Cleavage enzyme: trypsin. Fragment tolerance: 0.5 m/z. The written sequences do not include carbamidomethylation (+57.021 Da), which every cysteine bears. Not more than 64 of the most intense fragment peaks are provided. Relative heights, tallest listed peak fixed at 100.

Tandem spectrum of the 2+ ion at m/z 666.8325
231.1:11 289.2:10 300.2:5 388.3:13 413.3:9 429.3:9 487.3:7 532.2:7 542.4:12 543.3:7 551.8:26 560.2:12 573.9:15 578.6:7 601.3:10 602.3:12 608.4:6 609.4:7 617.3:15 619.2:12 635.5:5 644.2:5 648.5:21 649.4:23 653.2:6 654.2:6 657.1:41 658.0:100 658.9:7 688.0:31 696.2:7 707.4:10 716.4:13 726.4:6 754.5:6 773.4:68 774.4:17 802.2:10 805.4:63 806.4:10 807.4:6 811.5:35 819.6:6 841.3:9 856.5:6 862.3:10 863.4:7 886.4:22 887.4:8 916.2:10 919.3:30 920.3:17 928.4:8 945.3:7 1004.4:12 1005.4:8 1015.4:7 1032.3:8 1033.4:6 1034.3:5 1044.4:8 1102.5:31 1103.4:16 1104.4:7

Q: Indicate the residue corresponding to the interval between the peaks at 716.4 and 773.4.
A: gap=57.0; residue=glycine (G); residue mass=57.0

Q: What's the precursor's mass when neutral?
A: Mass (neutral) 1331.650 Da, computed as (m/z − 1.00728) × 2.

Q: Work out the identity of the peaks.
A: 231.1 b2 | 289.2 y2 | 300.2 b3-H2O | 388.3 y3 | 487.3 y4 | 532.2 a5 | 542.4 b5-H2O | 551.8 y10 2+ | 560.2 b5 | 602.3 y5 | 617.3 b6 or y11 2+ | 658.0 prec-H2O 2+ | 716.4 y6 | 773.4 y7 | 774.4 y7 M+1 | 886.4 y8 | 887.4 y8 M+1 | 928.4 b9-NH3 | 945.3 b9 | 1015.4 y9 | 1044.4 b10 | 1102.5 y10 | 1103.4 y10 M+1

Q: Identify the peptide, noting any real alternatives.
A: VMSELGNDVVNR [high, 99%]